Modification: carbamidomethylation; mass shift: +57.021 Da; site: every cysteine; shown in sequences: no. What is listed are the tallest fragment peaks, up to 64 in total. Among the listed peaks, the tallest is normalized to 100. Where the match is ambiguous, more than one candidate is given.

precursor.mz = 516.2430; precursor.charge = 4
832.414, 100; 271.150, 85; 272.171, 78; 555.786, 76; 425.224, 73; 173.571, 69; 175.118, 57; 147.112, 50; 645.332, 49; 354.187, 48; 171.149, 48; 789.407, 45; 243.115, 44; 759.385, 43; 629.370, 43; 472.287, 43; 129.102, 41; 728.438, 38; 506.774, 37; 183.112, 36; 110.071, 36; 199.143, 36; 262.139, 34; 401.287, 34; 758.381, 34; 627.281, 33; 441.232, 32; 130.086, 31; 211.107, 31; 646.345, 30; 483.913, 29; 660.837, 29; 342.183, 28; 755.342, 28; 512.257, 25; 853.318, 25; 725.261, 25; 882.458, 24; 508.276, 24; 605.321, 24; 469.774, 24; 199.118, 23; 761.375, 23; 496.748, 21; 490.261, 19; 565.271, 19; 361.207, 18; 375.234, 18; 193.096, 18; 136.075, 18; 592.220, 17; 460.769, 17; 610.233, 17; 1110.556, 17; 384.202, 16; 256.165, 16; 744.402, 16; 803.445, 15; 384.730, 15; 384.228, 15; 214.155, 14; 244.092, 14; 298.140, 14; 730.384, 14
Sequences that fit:
  RNT[Phospho]ASDQVTQHVHFVDK, very likely
  RNTAS[Phospho]DQVTQHVHFVDK, long shot
The doubt is over which residue is modified.
Modified residues: phosphorylation on T3 | Monoisotopic mass: 2060.9429 Da
Peaks accounted for for the leading candidate: [(147.112, "y1"), (262.139, "y2"), (361.207, "y3"), (508.276, "y4"), (645.332, "y5"), (744.402, "y6"), (441.232, "y7^2+"), (1110.556, "y9"), (555.786, "y9^2+"), (605.321, "y10^2+"), (271.150, "b2"), (610.233, "b5"), (725.261, "b6"), (853.318, "b7"), (129.102, "y1-H2O"), (130.086, "y1-NH3"), (490.261, "y4-H2O"), (496.748, "y8-NH3^2+"), (660.837, "y11-NH3^2+"), (761.375, "y13-H2O^2+"), (354.187, "b3-H3PO4"), (425.224, "b4-H3PO4"), (512.257, "b5-H3PO4"), (592.220, "b5-H2O"), (627.281, "b6-H3PO4"), (755.342, "b7-H3PO4"), (244.092, "DQ internal"), (384.202, "VHF internal"), (110.071, "imm H"), (646.345, "y5 13C")]

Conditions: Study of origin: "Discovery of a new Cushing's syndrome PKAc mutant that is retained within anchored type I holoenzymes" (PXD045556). Organisms in this study: Escherichia coli and Homo sapiens. Sample conditions: material: purified recombinant PKA catalytic subunit; genotype: PKAc W196G; method: nano-LC C18, Orbitrap Fusion, HCD DDA.